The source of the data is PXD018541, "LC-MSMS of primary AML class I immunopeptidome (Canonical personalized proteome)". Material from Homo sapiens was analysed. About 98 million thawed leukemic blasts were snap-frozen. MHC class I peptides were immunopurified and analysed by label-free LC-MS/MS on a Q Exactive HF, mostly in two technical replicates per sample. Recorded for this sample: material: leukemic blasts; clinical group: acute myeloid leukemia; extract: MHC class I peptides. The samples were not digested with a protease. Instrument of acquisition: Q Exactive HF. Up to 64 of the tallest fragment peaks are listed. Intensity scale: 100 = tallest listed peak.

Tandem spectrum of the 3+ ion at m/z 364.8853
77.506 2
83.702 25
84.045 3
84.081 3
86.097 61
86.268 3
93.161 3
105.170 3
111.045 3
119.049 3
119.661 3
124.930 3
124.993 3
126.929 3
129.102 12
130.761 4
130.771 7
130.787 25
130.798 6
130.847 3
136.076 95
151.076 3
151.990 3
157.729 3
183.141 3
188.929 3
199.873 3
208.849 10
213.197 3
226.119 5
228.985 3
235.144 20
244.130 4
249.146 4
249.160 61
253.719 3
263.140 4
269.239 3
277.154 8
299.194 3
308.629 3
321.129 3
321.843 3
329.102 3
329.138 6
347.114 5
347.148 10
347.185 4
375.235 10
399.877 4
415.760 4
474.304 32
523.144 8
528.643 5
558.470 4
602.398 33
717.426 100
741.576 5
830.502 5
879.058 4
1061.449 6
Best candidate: VYIDKVRSL (very strong, 99%)
Modifications: none
From protein: Lamin-B1 (LMNB1, P20700)
Species: Homo sapiens
Neutral mass: 1091.634 Da
Order not shown by the fragments: V1-Y2, R7-L9
Annotation: y(3) (375.235); y(4) (474.304); y(5) (602.398); y(6) (717.426); y(7) (830.502); y(7)²⁺ (415.760); b(2) (263.140); a(2) (235.144); internal DK (244.130); internal YI-CO (249.160); internal YI (277.154); immonium K-NH3 (84.081); immonium L/I (86.097); immonium Y (136.076)